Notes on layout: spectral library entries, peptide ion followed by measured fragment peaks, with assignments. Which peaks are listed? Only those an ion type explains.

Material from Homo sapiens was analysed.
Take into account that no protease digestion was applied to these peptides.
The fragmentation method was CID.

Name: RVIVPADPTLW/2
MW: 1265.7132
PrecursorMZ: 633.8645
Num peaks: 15
205.10 15 y1
318.18 3 y2
369.26 3 b3
466.27 10 b9-18^2
468.33 53 b4
475.27 4 b9^2
516.28 34 y4
522.81 100 b10-18^2
531.82 56 b10^2
751.44 41 b7
799.40 64 y7
898.47 7 y8
931.54 13 b9-18
949.54 18 b9
1062.63 89 b10
Match probability: 99%

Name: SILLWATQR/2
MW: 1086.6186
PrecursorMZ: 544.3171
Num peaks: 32
173.13 14 a2
175.12 4 y1
199.18 2 int IL-28
201.12 13 b2
227.18 4 int IL
296.20 2 b3-18
303.18 10 y2
314.21 40 b3
387.20 1 y3-17
399.30 10 a4
404.22 32 y3
409.28 8 b4-18
427.29 37 b4
435.25 2 y7-18^2
444.26 22 y7^2
457.25 7 y4-18
475.26 50 y4
585.37 3 a5
595.36 17 b5-18
613.37 16 b5
643.33 11 y5-18
661.34 100 y5
666.40 11 b6-18
684.41 17 b6
756.41 4 y6-18
757.40 6 y6-17
767.44 4 b7-18
774.42 45 y6
785.46 7 b7
887.51 38 y7
895.51 1 b8-18
913.51 7 b8
Match probability: 99%